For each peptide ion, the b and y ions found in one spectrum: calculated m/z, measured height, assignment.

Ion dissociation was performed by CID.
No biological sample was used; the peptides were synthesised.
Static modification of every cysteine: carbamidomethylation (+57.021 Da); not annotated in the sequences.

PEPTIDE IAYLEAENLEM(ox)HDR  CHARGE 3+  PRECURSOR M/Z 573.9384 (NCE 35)
175.119 0.53 y1
185.128 2.87 b2
214.106 0.01 y3 2+
287.624 0.19 y4 2+
290.146 0.19 y2
348.192 2.85 b3
352.145 0.10 y5 2+
408.687 0.11 y6 2+
427.205 0.32 y3
461.276 1.35 b4
465.709 1.02 y7 2+
530.230 0.89 y8 2+
565.748 4.39 y9 2+
590.318 0.64 b5
630.270 17.31 y10 2+
661.356 0.39 b6
686.812 18.74 y11 2+
703.283 0.54 y5
715.835 0.05 b12 2+
768.343 100.00 y12 2+
773.348 0.57 b13 2+
790.398 0.26 b7
803.862 20.12 y13 2+
816.367 0.11 y6
904.441 0.07 b8
930.410 0.18 y7
1017.525 0.11 b9
1059.452 0.05 y8
1130.490 0.11 y9
1146.568 0.05 b10
1259.532 0.03 y10
1293.603 0.02 b11

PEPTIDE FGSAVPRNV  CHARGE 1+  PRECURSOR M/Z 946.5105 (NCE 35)
292.129 2.16 b3
363.166 7.04 b4
388.230 2.70 y3
462.235 13.55 b5
485.283 97.90 y4
559.287 3.96 b6
584.352 18.69 y5
655.389 21.61 y6
715.389 100.00 b7
742.421 18.24 y7
799.442 12.71 y8
829.432 89.75 b8

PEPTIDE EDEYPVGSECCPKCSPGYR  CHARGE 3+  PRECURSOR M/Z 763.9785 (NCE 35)
245.077 1.26 b2
290.148 0.08 y5 2+
338.182 2.17 y2
374.119 12.77 b3
395.204 0.18 y3
434.211 0.37 y7 2+
482.737 2.31 y8 2+
492.257 4.13 y4
537.183 15.44 b4
562.752 1.94 y9 2+
579.289 3.18 y5
634.235 2.33 b5
642.768 3.34 y10 2+
707.289 14.40 y11 2+
733.304 6.99 b6
739.319 0.94 y6
750.805 9.72 y12 2+
776.308 0.09 b13 2+
779.316 100.00 y13 2+
790.325 1.76 b7
856.323 0.30 b14 2+
867.414 0.05 y7
948.366 0.03 b16 2+
964.467 0.48 y8
1006.400 0.66 b9
1166.431 0.34 b10
1284.528 0.29 y10
1326.461 0.35 b11

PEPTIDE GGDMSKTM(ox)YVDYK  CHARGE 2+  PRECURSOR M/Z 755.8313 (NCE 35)
230.077 1.90 b3
310.176 48.58 y2
339.150 0.66 b7 2+
361.118 0.94 b4
417.689 0.24 y6 2+
425.203 14.79 y3
448.150 7.84 b5
468.213 1.21 y7 2+
494.199 1.38 b9 2+
524.271 4.96 y4
532.260 2.22 y8 2+
543.733 1.70 b10 2+
575.776 13.77 y9 2+
576.245 13.77 b6
601.247 4.25 b11 2+
641.296 20.70 y10 2+
677.292 6.48 b7
682.779 1.80 b12 2+
687.335 9.74 y5
698.810 8.61 y11 2+
727.321 9.91 y12 2+
824.328 4.83 b8
834.370 8.58 y6
935.418 30.37 y7
987.391 5.82 b9
1063.513 11.82 y8
1086.459 17.24 b10
1150.545 12.10 y9
1201.486 100.00 b11
1281.585 0.41 y10
1364.550 10.61 b12
1396.612 0.12 y11

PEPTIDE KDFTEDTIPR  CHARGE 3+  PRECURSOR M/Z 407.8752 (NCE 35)
175.119 8.17 y1
193.132 8.30 y3 2+
196.102 0.22 b3 2+
243.655 13.49 y4 2+
244.129 7.39 b2
272.172 100.00 y2
301.169 20.03 y5 2+
311.148 13.15 b5 2+
365.690 8.12 y6 2+
368.661 42.90 b6 2+
385.256 35.52 y3
391.198 12.54 b3
416.214 3.83 y7 2+
419.185 35.74 b7 2+
475.727 94.53 b8 2+
486.303 15.76 y4
489.748 42.55 y8 2+
492.245 10.25 b4
524.253 4.72 b9 2+
547.262 13.29 y9 2+
601.330 15.05 y5
621.288 17.37 b5
730.373 0.50 y6
736.315 5.44 b6
837.362 8.93 b7
950.447 0.19 b8

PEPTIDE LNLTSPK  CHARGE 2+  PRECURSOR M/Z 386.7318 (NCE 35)
147.113 1.09 y1
216.626 0.04 y4 2+
228.134 57.96 b2
244.166 5.02 y2
273.168 1.85 y5 2+
330.190 0.87 y6 2+
331.198 20.46 y3
341.218 19.19 b3
432.245 43.87 y4
442.266 4.03 b4
529.298 0.85 b5
545.329 100.00 y5
626.351 0.32 b6
659.372 21.84 y6

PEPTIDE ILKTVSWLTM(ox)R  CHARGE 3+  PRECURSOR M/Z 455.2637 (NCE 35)
175.119 1.46 y1
212.105 5.35 y3 2+
227.175 15.88 b2
268.647 18.90 y4 2+
278.197 0.75 b5 2+
322.154 12.78 y2
355.270 2.26 b3
361.686 15.70 y5 2+
405.202 14.73 y6 2+
414.753 19.18 b7 2+
423.202 100.00 y3
454.737 0.23 y7 2+
456.318 0.11 b4
471.295 25.90 b8 2+
505.260 0.86 y8 2+
521.818 4.58 b9 2+
536.286 43.43 y4
555.386 7.91 b5
569.308 66.02 y9 2+
595.336 0.99 b10 2+
625.850 21.41 y10 2+
642.419 15.92 b6
722.365 5.15 y5
809.397 0.84 y6
828.498 24.49 b7
908.466 0.05 y7
941.582 2.72 b8
1009.514 0.36 y8
1042.630 0.04 b9

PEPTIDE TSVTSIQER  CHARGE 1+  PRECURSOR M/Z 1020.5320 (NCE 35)
288.155 2.70 b3
304.162 29.69 y2
389.203 38.92 b4
432.220 34.08 y3
476.235 22.85 b5
545.304 100.00 y4
589.319 40.06 b6
632.336 91.99 y5
717.378 23.99 b7
733.384 60.11 y6
832.452 64.31 y7
846.420 38.75 b8
919.484 70.12 y8

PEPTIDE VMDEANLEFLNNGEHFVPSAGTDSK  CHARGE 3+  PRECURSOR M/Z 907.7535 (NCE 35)
254.124 0.11 y5 2+
333.159 0.16 y7 2+
346.143 2.86 b3
349.172 0.82 y3
381.685 0.86 y8 2+
431.219 0.58 y9 2+
450.219 0.23 y4
475.186 2.85 b4
507.241 2.18 y5
546.223 4.07 b5
573.283 1.63 y11 2+
578.278 1.03 y6
637.804 2.00 y12 2+
660.266 4.34 b6
665.310 1.33 y7
666.315 8.03 y13 2+
723.336 5.47 y14 2+
762.363 44.21 y8
773.350 12.10 b7
780.358 30.86 y15 2+
836.900 21.81 y16 2+
857.380 2.71 b15 2+
861.431 4.16 y9
902.392 0.08 b8
910.434 0.19 y17 2+
930.915 2.66 b16 2+
974.955 83.45 y18 2+
980.449 21.46 b17 2+
1008.500 4.33 y10
1028.975 1.52 b18 2+
1031.497 33.84 y19 2+
1049.461 2.75 b9
1072.491 2.31 b19 2+
1088.519 48.95 y20 2+
1108.010 1.85 b20 2+
1124.037 28.59 y21 2+
1136.521 0.40 b21 2+
1145.559 4.26 y11
1162.545 4.19 b10
1187.044 0.32 b22 2+
1188.559 14.31 y22 2+
1244.558 6.04 b23 2+
1246.072 100.00 y23 2+
1276.588 2.16 b11
1288.074 1.27 b24 2+
1311.593 5.54 y24 2+
1331.623 0.62 y13
1390.631 1.86 b12
1445.666 0.34 y14
1559.708 0.24 y15
1576.695 0.26 b14
1672.792 0.12 y16
1959.891 2.14 b17

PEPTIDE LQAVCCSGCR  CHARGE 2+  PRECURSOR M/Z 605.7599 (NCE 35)
175.119 0.81 y1
242.150 30.47 b2
313.187 26.29 b3
320.121 2.21 y5 2+
335.150 1.82 y2
392.171 7.89 y3
400.136 3.52 y6 2+
412.255 12.99 b4
479.203 9.56 y4
485.189 4.87 y8 2+
549.218 11.90 y9 2+
572.286 5.78 b5
639.234 18.24 y5
732.317 2.80 b6
799.264 69.97 y6
819.349 3.50 b7
876.370 1.37 b8
898.333 34.57 y7
969.370 100.00 y8
1036.401 3.90 b9
1097.428 0.60 y9

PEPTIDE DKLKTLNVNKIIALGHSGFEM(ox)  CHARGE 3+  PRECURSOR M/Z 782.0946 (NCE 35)
243.158 1.27 b4 2+
244.129 2.35 b2
295.096 3.86 y2
350.224 0.48 b6 2+
357.213 8.62 b3
362.142 0.67 y6 2+
407.245 1.36 b7 2+
442.164 4.74 y3
447.195 1.04 y8 2+
456.779 3.96 b8 2+
482.713 1.34 y9 2+
485.308 6.87 b4
499.186 3.98 y4
513.801 1.91 b9 2+
539.255 4.62 y10 2+
577.848 19.27 b10 2+
586.218 15.91 y5
586.356 15.91 b5
634.390 87.11 b11 2+
659.845 6.25 y12 2+
690.932 80.57 b12 2+
699.440 17.13 b6
723.277 13.10 y6
726.451 60.89 b13 2+
766.401 12.73 y14 2+
811.504 5.72 b15 2+
813.483 7.15 b7
823.422 4.25 y15 2+
879.964 14.55 y16 2+
880.033 14.55 b16 2+
893.382 30.52 y8
912.551 17.43 b8
923.549 13.44 b17 2+
930.488 17.33 y17 2+
952.060 10.53 b18 2+
964.419 51.46 y9
994.535 22.46 y18 2+
1025.594 48.07 b19 2+
1026.594 27.71 b9
1051.077 21.79 y19 2+
1077.503 55.86 y10
1090.115 100.00 b20 2+
1154.689 6.40 b10
1190.587 16.39 y11
1267.773 1.64 b11
1318.682 1.60 y12
1380.857 1.07 b12
1432.725 0.34 y13
1451.894 0.43 b13
1564.979 0.71 b14